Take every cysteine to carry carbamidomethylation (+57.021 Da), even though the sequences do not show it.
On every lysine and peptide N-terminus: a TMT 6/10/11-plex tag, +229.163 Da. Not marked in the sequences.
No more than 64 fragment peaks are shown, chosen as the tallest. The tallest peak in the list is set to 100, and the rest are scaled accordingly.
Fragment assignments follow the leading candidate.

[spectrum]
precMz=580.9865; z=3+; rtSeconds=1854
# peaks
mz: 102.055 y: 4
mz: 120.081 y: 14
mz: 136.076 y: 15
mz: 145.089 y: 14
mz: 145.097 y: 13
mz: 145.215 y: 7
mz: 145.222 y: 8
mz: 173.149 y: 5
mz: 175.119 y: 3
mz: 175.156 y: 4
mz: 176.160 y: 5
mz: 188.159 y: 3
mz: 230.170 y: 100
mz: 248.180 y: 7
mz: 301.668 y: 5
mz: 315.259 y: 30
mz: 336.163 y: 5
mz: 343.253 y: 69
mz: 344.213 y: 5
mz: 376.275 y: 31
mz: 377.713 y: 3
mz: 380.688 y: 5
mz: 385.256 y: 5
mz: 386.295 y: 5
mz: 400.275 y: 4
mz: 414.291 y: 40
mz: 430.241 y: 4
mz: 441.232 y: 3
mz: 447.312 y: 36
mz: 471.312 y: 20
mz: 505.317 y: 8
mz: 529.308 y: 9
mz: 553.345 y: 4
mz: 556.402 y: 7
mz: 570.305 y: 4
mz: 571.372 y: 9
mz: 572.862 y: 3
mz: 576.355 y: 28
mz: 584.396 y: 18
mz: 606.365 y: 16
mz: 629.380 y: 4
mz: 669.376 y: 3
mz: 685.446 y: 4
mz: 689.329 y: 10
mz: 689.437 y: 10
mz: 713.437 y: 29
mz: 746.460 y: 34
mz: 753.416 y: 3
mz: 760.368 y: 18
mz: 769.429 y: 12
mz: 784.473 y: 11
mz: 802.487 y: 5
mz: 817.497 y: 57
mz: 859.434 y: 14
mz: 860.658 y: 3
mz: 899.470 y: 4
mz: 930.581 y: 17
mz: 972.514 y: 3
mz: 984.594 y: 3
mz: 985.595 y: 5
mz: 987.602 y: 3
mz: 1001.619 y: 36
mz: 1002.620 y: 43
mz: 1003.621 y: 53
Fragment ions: y(1) at 376.28; y(2) at 505.32; y(3) at 606.37; y(4) at 769.43; b(5) at 689.33; b(6) at 760.37; b(7) at 859.43; b(8) at 972.51; E immonium at 102.06; Y immonium at 136.08; whole tag at 230.17
Interpretation: DDATGAVLYTEK (fairly high, 90%)
PTMs: only the fixed ones | Calculated monoisotopic mass: 1739.9347 Da | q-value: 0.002 | Neutral mass: 1739.938 Da
Apparently also in the isolation window: LAGIEAK (2+, m/z 580.38): b(2) at 414.29; y(2) at 447.31; b(3) at 471.31; y(3) at 576.36; b(4) at 584.40; y(4) at 689.44; b(5) at 713.44; y(5) at 746.46; b(6) at 784.47; y(6) at 817.50

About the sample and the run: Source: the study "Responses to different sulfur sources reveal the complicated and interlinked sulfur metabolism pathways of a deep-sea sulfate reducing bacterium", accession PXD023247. The sample originates from Oceanidesulfovibrio marinus. The digestion used trypsin. The spectra come from Q Exactive Plus, and fragmentation was by HCD.